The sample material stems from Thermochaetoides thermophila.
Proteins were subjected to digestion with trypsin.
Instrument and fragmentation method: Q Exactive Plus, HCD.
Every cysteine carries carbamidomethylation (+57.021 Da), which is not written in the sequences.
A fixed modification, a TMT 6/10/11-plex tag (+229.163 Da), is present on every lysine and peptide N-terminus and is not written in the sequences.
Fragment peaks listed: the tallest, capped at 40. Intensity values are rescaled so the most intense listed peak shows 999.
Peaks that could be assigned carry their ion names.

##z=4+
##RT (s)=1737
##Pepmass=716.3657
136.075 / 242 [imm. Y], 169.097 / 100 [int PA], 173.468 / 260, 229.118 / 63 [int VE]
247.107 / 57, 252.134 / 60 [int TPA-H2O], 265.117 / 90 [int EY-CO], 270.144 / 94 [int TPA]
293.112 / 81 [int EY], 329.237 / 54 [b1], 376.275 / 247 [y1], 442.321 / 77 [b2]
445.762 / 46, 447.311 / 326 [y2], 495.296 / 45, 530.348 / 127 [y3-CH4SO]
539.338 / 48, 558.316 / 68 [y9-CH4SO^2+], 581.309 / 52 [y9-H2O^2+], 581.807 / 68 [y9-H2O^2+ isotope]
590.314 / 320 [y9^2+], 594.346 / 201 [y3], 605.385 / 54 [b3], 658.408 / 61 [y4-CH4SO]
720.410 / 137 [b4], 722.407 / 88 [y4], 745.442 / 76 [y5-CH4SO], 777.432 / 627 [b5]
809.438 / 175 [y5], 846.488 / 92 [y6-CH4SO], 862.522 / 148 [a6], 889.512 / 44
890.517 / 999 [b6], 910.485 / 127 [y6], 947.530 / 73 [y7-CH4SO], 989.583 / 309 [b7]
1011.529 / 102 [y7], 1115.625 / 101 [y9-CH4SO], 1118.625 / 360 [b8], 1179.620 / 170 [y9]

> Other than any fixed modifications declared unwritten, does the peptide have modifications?
Yes, the peptide has oxidation on M20.

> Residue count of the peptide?
It has 22 residues.

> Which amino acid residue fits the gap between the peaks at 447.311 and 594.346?
Spacing 147.035 -> methionine (M) with oxidation, residue mass 147.035.

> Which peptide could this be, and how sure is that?
VLYDGLVEYEDGTPATTSQM[Oxidation]AK, 99%

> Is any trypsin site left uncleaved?
No.